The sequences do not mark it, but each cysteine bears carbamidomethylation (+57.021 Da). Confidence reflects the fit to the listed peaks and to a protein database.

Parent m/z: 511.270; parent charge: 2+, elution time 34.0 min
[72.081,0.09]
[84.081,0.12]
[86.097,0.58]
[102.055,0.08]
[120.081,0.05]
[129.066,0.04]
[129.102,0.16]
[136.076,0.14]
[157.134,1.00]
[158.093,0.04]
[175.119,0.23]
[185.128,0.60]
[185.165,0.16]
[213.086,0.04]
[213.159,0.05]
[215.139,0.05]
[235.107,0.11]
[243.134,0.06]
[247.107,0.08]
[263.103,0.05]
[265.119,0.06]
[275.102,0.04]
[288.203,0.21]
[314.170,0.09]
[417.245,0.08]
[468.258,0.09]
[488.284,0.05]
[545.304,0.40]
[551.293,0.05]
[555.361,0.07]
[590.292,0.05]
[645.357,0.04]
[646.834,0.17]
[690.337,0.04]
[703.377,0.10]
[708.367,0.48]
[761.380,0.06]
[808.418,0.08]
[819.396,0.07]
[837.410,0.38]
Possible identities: {"ALEYGAELR": "almost certain"}
Elemental formula: C45H72N12O15 | Theoretical neutral mass: 1020.5240 Da | Intensity explained: 72% | Backbone bonds with an ion: 7 of 8 | Protein match: ABC transporter ATP-binding protein (FRAAL1581, Q0RQD9) | Location: 366-374 | Organism: Frankia alni | Precursor neutral mass: 1020.525 Da
Fragment matches: {"immonium L/I": 86.097, "immonium E": 102.055, "int GA": 129.066, "immonium Y": 136.076, "a2": 157.134, "y1-NH3": 158.093, "y1": 175.119, "b2": 185.128, "int LE-CO": 215.139, "int LE": 243.134, "y2": 288.203, "b3": 314.170, "y3": 417.245, "y4": 488.284, "y5": 545.304, "y6": 708.367, "y7-H2O": 819.396, "y7": 837.410}

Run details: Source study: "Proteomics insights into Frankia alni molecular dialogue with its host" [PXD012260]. organism=Frankia alni ACN14a. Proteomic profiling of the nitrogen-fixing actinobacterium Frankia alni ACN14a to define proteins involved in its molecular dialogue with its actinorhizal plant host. The sample: strain: ACN14a. Proteolysis was carried out with trypsin. Spectrometer: Q Exactive.